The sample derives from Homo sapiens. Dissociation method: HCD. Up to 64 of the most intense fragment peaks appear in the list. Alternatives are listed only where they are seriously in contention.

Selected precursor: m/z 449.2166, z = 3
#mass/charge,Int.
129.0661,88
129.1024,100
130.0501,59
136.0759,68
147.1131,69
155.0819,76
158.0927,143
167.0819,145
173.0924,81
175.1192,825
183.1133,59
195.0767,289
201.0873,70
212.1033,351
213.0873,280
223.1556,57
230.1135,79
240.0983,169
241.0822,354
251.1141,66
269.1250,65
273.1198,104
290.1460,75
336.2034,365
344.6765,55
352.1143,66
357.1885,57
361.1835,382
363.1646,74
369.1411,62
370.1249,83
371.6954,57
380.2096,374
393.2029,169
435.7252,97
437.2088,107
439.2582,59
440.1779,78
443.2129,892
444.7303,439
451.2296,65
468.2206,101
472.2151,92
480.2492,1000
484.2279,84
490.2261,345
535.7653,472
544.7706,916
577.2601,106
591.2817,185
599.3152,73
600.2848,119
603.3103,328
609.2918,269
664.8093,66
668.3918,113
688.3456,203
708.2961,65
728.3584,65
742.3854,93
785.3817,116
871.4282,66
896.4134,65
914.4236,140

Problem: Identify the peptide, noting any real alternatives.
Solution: QEEAERLEADR
Chance of being right: 99%

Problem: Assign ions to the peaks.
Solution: y8^2 (480.2492), y9^2 (544.7706), precursor-H2O^3 (443.2129), y1 (175.1192), y9-H2O^2 (535.7653), y7^2 (444.7303), y3 (361.1835), y6^2 (380.2096), b2-NH3 (241.0822), y4 (490.2261), y5 (603.3103), y10^2 (609.2918), b2-H2O (240.0983), y1-NH3 (158.0927), y10-H2O^2 (600.2848), b10-H2O^2 (577.2601), y2-NH3 (273.1198), y7-H2O^2 (435.7252), y6-NH3 (742.3854), y4-H2O (472.2151), b8-H2O^2 (484.2279), b3-NH3 (370.1249), EA-CO internal (173.0924), a2 (230.1135), b4-H2O (440.1779), y2 (290.1460), b6-H2O^2 (363.1646), EA internal (201.0873), y7-NH3 (871.4282), b3-H2O (369.1411), AER internal (357.1885), y6-NH3^2 (371.6954)

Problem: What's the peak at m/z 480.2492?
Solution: The peak at m/z 480.2492 is assigned to y8^2, which represents the last 8 residues (AERLEADR), charge 2+.

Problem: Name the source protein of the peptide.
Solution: Ezrin (EZR, P15311), residues 383 to 393.